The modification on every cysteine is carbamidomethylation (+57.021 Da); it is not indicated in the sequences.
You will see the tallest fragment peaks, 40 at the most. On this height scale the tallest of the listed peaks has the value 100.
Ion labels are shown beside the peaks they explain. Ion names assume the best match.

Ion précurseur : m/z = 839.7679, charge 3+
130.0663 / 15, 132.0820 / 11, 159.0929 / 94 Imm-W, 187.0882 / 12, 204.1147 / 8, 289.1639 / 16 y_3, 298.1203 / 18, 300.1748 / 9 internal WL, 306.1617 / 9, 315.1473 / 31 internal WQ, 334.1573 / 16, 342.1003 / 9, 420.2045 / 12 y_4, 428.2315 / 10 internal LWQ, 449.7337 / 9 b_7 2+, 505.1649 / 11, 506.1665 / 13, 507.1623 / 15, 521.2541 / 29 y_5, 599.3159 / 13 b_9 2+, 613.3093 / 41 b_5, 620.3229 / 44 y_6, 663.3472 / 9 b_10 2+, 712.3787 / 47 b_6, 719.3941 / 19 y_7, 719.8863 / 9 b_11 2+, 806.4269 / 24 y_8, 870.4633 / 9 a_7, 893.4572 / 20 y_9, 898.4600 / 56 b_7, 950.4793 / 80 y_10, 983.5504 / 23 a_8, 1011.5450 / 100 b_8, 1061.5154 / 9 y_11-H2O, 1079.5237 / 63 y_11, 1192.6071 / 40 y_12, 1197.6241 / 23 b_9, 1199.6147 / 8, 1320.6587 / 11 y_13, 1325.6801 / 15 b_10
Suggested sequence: RQNVDVWLWQLEGSSVVTMGGR - 0.99
Modified residues: none; Monoisotopic mass: 2516.2594 Da; Mass error: +8.9 ppm; Intensity explained: 86%; Precursor neutral mass: 2516.282 Da

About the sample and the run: The material is from Homo sapiens. The spectra were recorded with HCD fragmentation.